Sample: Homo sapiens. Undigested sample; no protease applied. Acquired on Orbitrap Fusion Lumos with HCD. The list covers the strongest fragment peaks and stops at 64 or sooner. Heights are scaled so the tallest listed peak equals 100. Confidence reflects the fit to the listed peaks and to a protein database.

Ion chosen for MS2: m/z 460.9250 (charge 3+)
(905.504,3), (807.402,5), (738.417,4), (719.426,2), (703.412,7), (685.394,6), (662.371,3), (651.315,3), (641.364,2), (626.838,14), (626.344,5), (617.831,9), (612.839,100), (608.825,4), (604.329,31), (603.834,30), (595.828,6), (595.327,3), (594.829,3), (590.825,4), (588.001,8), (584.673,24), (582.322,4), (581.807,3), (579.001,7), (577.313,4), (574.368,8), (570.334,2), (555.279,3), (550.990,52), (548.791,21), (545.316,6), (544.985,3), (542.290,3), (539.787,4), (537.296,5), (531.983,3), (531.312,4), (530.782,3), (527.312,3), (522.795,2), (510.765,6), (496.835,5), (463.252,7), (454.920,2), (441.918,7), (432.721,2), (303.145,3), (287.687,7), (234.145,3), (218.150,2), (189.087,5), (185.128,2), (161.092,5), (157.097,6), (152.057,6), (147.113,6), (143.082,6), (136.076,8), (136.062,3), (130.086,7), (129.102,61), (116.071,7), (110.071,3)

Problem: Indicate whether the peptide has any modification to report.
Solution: None.

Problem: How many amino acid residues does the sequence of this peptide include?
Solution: It has 12 residues.

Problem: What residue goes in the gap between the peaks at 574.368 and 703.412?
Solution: The gap comes to 129.044. The residue that fits is glutamate (E), residue mass 129.043.

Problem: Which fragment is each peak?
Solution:
m/z 147.113: y(1) +K
m/z 574.368: y(5)
m/z 287.687: y(5)²⁺
m/z 703.412: y(6) +E
m/z 905.504: y(8) +TT
m/z 531.312: y(9)²⁺ +R
m/z 612.839: y(10)²⁺ +Y
m/z 662.371: y(11)²⁺ +V
m/z 441.918: y(11)³⁺
m/z 157.097: b(2) +GV
m/z 577.313: b(5) +YRT
m/z 807.402: b(7) +TE
m/z 510.765: b(9)²⁺ +GR
m/z 617.831: b(11)²⁺ +LT
m/z 130.086: y(1)-NH3
m/z 116.071: y(2)-NH3²⁺
m/z 685.394: y(6)-H2O
m/z 522.795: y(9)-NH3²⁺
m/z 603.834: y(10)-H2O²⁺
m/z 604.329: y(10)-NH3²⁺
m/z 608.825: b(11)-H2O²⁺
m/z 129.102: a(2)
m/z 454.920: parent-H2O³⁺
m/z 136.076: imm(Y)

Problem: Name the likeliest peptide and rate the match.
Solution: GVYRTTEGRLTK
How sure: very high
Not ruled out: none